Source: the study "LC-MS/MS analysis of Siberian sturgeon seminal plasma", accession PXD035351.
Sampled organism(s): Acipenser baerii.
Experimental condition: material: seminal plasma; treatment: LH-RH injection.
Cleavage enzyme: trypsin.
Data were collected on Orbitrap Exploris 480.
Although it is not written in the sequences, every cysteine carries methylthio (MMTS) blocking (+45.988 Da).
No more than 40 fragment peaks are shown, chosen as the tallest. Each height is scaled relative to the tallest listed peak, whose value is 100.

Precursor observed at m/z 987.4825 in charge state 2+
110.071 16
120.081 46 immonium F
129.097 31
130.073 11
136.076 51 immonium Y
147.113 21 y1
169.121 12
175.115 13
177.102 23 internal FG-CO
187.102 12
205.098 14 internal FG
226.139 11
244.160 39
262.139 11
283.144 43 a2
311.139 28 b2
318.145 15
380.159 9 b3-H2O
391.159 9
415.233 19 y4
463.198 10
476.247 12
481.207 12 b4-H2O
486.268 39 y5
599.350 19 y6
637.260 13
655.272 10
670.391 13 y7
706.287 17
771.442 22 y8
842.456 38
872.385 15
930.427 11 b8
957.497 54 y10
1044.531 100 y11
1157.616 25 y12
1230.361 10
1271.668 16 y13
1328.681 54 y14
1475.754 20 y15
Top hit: YFSTFGNLSN(deam)ATAIAGNPK, 95%
Formula: C89H132N22O29 | Matched intensity: 68% | Bond coverage: 13 of 18 | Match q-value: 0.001